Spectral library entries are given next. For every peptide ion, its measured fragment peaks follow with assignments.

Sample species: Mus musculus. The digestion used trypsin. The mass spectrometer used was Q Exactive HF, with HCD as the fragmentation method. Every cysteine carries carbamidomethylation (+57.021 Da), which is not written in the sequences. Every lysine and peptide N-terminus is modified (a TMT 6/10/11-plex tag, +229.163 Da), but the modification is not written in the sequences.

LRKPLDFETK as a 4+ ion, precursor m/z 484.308
[
120.081[44] [immonium F],
157.108[3],
158.092[3],
158.136[3],
159.133[2],
173.150[3],
175.119[14],
176.160[4],
178.996[3],
183.149[12],
186.153[3],
187.071[2],
188.160[9],
211.144[4],
228.929[4],
230.170[100] [cleaved tag],
230.177[12],
235.108[5],
246.939[4],
248.181[48],
248.187[4],
276.877[2],
277.689[2],
301.421[12],
301.432[13],
313.244[5],
326.171[13] [internal PLD],
343.254[2] [b1],
345.197[11],
346.856[12],
346.870[3],
376.275[37] [y1],
387.271[3],
387.813[3],
388.813[19],
388.821[13],
388.843[9],
394.599[11] [b6^3],
406.300[8],
406.831[13],
420.297[23] [b3-NH3^2],
444.266[9],
457.333[5],
459.314[3] [y2-H2O],
477.324[45] [y2],
482.329[3] [b2-NH3],
499.356[4] [b2],
513.330[4],
525.366[3] [b5-NH3^2],
554.333[3],
581.326[4],
582.881[15] [b6-NH3^2],
588.355[9] [y3-H2O],
591.393[13] [b6^2],
606.368[9] [y3],
674.924[11],
715.447[3],
724.937[6],
724.969[4],
753.435[23] [y4],
868.461[3] [y5],
1008.628[3],
1023.647[2],
1025.652[3]
]
Confidence: very high, 99%